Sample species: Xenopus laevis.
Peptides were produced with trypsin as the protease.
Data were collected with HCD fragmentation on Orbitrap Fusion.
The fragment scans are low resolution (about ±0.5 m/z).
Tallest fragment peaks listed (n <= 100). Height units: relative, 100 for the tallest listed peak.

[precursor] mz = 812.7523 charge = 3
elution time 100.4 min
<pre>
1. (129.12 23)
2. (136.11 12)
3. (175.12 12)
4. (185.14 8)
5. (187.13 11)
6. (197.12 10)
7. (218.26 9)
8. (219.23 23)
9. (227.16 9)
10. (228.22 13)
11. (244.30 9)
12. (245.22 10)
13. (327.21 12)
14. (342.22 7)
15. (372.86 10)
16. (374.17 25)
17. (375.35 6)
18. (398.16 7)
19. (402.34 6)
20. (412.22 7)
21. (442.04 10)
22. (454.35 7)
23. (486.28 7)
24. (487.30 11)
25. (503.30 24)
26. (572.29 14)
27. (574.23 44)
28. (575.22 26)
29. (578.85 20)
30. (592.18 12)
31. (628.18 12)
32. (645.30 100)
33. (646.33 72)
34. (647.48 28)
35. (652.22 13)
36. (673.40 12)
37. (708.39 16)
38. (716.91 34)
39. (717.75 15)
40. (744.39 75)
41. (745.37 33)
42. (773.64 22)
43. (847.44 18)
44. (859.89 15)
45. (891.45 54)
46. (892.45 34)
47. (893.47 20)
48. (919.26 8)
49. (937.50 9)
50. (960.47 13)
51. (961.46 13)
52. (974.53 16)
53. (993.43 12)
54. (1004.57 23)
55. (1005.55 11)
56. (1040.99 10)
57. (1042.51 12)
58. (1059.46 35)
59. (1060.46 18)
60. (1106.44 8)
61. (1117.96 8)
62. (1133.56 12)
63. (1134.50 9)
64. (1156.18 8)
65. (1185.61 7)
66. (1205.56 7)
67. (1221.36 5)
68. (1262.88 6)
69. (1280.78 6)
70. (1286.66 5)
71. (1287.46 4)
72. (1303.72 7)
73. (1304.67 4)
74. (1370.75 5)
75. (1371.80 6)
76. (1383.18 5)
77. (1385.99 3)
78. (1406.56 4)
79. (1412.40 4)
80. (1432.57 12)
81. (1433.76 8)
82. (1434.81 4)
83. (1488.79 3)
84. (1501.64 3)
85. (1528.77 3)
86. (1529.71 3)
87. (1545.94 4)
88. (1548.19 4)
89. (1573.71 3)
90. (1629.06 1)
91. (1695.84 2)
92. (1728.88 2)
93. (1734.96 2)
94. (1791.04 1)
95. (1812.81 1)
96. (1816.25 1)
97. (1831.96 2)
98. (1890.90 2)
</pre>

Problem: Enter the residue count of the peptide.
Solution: Residue count: 22.

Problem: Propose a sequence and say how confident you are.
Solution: SGSLNIKEDDPFELFVAATNIR
Conf.: very strong
Other possibilities: none close

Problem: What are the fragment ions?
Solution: 175.12 y1, 327.21 b4-18, 372.86 y7^2, 402.34 y3, 486.28 y4-17, 503.30 y4, 572.29 b6, 574.23 y5, 578.85 b11^2, 645.30 y6, 652.22 b12^2, 716.91 b13^2, 744.39 y7, 745.37 y7 iso1, 773.64 b14^2, 859.89 y15-18^2, 891.45 y8, 892.45 y8 iso1, 1004.57 y9, 1005.55 y9 iso1, 1042.51 b10-17, 1059.46 b10, 1060.46 b10 iso1, 1133.56 y10, 1134.50 y10 iso1, 1280.78 y11, 1303.72 b12, 1304.67 b12 iso1, 1432.57 b13, 1433.76 b13 iso1, 1528.77 b14-17, 1529.71 b14-17 iso1

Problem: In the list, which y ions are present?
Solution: y1, y3, y4, y5, y6, y7, y8, y9, y10 and y11.